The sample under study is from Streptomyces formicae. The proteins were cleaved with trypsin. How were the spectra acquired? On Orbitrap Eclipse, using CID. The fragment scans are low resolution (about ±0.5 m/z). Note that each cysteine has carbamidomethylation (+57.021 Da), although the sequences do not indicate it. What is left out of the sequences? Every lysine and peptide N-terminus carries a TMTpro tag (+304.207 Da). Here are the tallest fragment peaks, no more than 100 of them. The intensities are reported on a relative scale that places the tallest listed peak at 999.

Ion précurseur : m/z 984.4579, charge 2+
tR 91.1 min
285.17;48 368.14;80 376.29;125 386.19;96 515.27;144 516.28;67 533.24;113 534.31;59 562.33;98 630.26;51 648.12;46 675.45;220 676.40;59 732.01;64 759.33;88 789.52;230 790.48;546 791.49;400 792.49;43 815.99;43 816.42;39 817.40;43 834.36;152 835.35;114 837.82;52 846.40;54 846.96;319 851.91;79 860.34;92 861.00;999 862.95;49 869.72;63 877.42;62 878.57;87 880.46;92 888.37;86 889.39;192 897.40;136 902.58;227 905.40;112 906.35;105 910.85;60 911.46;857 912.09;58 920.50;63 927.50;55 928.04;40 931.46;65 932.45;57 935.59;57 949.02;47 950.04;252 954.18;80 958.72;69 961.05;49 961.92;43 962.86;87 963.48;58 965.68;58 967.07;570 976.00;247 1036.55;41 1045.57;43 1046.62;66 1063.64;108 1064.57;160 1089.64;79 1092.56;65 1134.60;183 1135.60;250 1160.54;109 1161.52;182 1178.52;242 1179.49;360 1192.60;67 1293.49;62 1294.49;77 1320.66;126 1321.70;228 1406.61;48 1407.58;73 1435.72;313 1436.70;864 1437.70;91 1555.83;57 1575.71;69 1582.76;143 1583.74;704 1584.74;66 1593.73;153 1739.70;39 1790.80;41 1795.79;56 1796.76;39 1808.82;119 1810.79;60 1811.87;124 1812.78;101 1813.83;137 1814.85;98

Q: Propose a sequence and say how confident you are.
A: AWLDSWAGEDFHTE
Est. probability: 99%

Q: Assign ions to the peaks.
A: 368.14 = y3-H2O; 376.29 = b1; 386.19 = y3; 515.27 = y4-H2O; 533.24 = y4; 562.33 = b2; 630.26 = y5-H2O; 675.45 = b3; 676.40 = b3 iso1; 759.33 = y6-H2O; 790.48 = b4; 816.42 = y7-H2O; 834.36 = y7; 877.42 = b5; 905.40 = y8; 1045.57 = b6-H2O; 1063.64 = b6; 1134.60 = b7; 1160.54 = y10-H2O; 1178.52 = y10; 1293.49 = y11; 1320.66 = b9; 1406.61 = y12; 1435.72 = b10; 1582.76 = b11

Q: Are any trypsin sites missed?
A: None.